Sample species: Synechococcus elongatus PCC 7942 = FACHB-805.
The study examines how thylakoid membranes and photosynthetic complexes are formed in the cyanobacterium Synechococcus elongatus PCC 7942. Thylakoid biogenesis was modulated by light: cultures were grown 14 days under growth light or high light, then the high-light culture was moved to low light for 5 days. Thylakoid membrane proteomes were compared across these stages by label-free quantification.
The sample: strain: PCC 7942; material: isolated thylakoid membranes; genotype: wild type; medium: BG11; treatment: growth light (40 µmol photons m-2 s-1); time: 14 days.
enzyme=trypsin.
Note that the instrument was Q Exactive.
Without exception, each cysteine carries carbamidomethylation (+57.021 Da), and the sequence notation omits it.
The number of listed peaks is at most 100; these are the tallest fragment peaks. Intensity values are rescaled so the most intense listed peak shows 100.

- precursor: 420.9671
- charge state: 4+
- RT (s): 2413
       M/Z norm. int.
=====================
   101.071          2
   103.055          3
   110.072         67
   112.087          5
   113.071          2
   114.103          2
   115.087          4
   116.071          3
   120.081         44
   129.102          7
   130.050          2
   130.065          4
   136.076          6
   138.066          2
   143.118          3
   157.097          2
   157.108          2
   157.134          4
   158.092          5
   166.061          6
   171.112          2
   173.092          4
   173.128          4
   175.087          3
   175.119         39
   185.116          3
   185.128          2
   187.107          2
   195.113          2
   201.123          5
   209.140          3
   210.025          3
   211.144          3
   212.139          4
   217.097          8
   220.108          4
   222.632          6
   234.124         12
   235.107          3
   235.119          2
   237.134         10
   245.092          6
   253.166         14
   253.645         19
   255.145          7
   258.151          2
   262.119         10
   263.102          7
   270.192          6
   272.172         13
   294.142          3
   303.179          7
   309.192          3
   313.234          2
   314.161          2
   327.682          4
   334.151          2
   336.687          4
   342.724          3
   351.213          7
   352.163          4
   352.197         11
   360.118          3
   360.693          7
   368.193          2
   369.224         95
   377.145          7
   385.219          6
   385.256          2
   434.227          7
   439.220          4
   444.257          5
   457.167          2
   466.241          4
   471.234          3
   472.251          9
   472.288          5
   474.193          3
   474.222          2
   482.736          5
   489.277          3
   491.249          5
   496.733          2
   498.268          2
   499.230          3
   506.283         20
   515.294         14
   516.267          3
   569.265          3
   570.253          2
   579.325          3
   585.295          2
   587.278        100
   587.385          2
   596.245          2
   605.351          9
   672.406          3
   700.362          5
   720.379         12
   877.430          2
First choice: LRDSDINFDVHPPR (confidence 0.99)
Mods: none; Calculated mass: 1679.8380 Da; Precursor mass error: +0.8 ppm; Bond coverage: 12 of 13; Source protein: ATP-dependent zinc metalloprotease FtsH (ftsH, Q31PP7); Location: 101-114; Species: Synechococcus elongatus; Neutral mass: 1679.839 Da
Peak labels:
- immonium H, 110.072
- immonium R-17, 112.087
- immonium F, 120.081
- y1-18, 157.108
- y1-17, 158.092
- y1, 175.119
- y3^2, 185.116
- PP internal, 195.113
- VH-28 internal, 209.140
- NF-28 internal, 234.124
- FD-28 internal, 235.107
- HP internal, 235.119
- VH internal, 237.134
- b2-17, 253.166
- y4^2, 253.645
- y2-17, 255.145
- NF internal, 262.119
- FD internal, 263.102
- b2, 270.192
- y2, 272.172
- b5^2, 294.142
- y5^2, 303.179
- y3-18, 351.213
- DVH internal, 352.163
- y3-17, 352.197
- y6^2, 360.693
- b3-17, 368.193
- y3, 369.224
- NFD internal, 377.145
- b3, 385.219
- y7^2, 434.227
- a4, 444.257
- b4, 472.251
- RDSD internal, 474.193
- y8-17^2, 482.736
- y8^2, 491.249
- FDVH internal, 499.230
- y4, 506.283
- b5-18, 569.265
- b5-17, 570.253
- b5, 587.278
- y5, 605.351
- b6, 700.362
- y6, 720.379